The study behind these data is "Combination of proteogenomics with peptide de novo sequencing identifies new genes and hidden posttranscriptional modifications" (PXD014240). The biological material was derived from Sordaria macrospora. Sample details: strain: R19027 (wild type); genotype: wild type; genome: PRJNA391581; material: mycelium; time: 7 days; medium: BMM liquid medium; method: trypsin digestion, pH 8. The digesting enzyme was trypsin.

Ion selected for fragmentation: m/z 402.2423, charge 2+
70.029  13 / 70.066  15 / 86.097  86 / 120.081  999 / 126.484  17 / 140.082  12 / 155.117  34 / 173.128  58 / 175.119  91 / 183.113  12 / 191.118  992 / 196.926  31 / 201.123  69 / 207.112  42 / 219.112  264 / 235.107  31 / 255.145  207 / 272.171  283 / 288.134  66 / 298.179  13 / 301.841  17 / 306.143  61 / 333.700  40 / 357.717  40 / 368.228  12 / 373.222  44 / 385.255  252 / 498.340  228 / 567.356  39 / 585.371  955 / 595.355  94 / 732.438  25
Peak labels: 70.066 is imm. P, 86.097 is imm. L/I, 120.081 is imm. F, 173.128 is int SL-CO, 175.119 is y1, 183.113 is int SL-H2O, 191.118 is a2, 201.123 is int SL, 207.112 is int FS-CO, 219.112 is b2, 235.107 is int FS, 255.145 is y2-NH3, 272.171 is y2, 288.134 is b3-H2O, 306.143 is b3, 357.717 is y6-H2O(2+), 368.228 is y3-NH3, 385.255 is y3, 498.340 is y4, 567.356 is y5-H2O, 585.371 is y5, 732.438 is y6
Leading candidate: AFSLIPR
Certainty: firm
Modified residues: none; Chemical formula: C38H62N10O9; Theoretical neutral mass: 802.4701 Da; Explained intensity: 94%; Backbone bonds with an ion: 6 of 6; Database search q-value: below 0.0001; Taxon: Sordaria macrospora; Neutral mass: 802.470 Da; Order not shown by the fragments: none